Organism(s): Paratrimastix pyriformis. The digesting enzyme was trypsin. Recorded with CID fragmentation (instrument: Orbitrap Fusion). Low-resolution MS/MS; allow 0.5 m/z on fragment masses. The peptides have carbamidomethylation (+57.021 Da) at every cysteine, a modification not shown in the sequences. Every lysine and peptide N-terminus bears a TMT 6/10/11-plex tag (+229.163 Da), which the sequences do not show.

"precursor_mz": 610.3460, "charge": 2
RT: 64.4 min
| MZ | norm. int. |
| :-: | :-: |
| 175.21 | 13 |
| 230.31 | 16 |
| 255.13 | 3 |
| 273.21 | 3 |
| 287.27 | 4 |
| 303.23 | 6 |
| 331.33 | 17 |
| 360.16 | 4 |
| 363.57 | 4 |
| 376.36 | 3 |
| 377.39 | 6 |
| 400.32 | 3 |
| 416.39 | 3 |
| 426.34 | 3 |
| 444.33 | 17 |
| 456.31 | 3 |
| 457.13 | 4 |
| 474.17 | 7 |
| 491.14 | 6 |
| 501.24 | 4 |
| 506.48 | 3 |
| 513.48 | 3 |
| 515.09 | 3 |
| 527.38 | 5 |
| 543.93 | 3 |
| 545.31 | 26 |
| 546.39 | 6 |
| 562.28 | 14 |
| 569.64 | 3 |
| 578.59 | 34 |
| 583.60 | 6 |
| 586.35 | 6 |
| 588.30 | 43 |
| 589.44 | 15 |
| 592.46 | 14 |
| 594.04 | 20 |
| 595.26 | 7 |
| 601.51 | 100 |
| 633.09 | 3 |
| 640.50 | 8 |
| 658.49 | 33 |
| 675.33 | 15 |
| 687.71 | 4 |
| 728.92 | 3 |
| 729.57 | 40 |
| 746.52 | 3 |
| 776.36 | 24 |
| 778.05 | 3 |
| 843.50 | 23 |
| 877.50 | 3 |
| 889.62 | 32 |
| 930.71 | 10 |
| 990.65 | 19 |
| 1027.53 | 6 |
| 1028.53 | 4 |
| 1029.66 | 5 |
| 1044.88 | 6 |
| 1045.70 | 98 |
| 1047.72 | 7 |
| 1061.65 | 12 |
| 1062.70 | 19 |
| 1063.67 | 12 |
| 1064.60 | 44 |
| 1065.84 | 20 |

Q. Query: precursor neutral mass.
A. 1218.677 Da, where the mass equals 2 times (m/z − 1.00728).

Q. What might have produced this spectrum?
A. TLTLANSDR (0.99)

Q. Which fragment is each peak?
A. 175.21 [y1], 303.23 [a1], 331.33 [b1], 360.16 [y3-NH3], 377.39 [y3], 416.39 [a2], 426.34 [b2-H2O], 444.33 [b2], 474.17 [y4-NH3], 491.14 [y4], 527.38 [b3-H2O], 545.31 [b3], 546.39 [b3 isotope], 562.28 [y5], 601.51 [precursor-H2O^2+], 640.50 [b4-H2O], 658.49 [b4], 675.33 [y6], 729.57 [b5], 776.36 [y7], 843.50 [b6], 889.62 [y8], 930.71 [b7], 1027.53 [b8-H2O], 1045.70 [b8]

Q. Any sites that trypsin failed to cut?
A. Zero.

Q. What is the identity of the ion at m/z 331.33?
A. That peak, m/z 331.33, is b1: the first residue (T), charge 1+.